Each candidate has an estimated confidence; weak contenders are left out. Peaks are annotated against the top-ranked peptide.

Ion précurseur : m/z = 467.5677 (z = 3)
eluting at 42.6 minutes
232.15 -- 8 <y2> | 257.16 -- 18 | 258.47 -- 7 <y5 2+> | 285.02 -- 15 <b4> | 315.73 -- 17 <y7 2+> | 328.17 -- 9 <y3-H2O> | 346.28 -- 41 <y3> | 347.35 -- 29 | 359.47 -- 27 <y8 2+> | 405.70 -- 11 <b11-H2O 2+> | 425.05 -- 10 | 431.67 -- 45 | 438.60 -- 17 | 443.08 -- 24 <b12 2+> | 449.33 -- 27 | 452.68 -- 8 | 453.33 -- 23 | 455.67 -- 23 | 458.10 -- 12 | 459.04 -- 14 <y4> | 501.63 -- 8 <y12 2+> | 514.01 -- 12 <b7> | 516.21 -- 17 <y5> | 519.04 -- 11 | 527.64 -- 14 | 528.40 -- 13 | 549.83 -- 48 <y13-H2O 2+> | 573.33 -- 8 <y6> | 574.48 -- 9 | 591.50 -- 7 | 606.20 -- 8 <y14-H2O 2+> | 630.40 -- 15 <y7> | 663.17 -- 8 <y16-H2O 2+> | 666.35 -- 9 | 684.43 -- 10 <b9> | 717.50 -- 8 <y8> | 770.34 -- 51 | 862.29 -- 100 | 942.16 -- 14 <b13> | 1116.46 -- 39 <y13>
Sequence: GGGLN[Deamidated]GGGLSGGGLNGR
Certainty: fairly high
Mods: deamidation on N5
Formula: C55H93N21O22
Precursor error: +0.6 ppm
Bond coverage: 10 of 16
Taxon: Nephila pilipes

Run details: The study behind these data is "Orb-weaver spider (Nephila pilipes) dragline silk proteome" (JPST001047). The biological material was derived from Nephila pilipes. Proteomic characterisation of dragline silk from the orb-weaver spider Nephila pilipes. Three silk samples were each analysed in three repeated injections; there are no experimental groups. Recorded for this sample: material: dragline silk. The protein sample was treated with trypsin for digestion. Data acquired on LTQ Orbitrap. Expect fragment mass errors of up to 0.5 m/z.